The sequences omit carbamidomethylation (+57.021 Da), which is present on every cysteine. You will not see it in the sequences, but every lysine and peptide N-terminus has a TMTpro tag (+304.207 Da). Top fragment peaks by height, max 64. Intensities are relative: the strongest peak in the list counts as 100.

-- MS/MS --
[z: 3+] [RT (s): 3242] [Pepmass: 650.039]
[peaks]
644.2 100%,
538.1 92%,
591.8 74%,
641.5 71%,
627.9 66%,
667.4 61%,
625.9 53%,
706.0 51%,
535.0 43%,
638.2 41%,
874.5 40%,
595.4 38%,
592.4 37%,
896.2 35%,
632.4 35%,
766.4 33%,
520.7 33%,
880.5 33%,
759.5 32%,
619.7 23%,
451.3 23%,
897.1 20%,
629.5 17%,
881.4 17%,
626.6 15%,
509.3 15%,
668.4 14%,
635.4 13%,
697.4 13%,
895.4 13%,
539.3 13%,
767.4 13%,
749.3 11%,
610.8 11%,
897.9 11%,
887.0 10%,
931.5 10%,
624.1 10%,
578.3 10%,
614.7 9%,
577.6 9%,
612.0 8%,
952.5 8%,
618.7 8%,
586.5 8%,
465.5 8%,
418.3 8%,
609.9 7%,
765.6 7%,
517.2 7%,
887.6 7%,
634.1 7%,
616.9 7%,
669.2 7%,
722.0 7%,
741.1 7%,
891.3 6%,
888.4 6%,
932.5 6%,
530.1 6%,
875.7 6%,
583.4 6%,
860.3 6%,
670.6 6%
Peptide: LVEIN[Deamidated]GHNVESK (0.99)
PTMs: deamidation on N5
Backbone bonds with an ion: 9 of 11
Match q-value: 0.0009
Protein match: Unconventional myosin-XVIIIa (MYO18A, Q92614)
Taxon: Homo sapiens
Measured neutral mass: 1947.095 Da
Order taken from the database: V2-I4
Peaks accounted for:
418.3 → b1
451.3 → y1
509.3 → y6++
535.0 → b7++
538.1 → y7++
591.8 → b8++
595.4 → y8++
641.5 → b9++
644.2 → parent-H2O+++
667.4 → y3
668.4 → y3 isotope
706.0 → b10++
749.3 → b11++ or y4-NH3
759.5 → b4
766.4 → y4 or y11++
874.5 → b5
875.7 → b5 isotope
880.5 → y5
881.4 → y5 isotope
931.5 → b6
932.5 → b6 isotope

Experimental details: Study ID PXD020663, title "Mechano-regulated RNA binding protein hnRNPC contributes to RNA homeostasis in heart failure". Sampled organism(s): Homo sapiens. Digestion protease: trypsin. Acquisition details: instrument Orbitrap Fusion Lumos, fragmentation CID. Fragment m/z values are accurate only to about 0.5.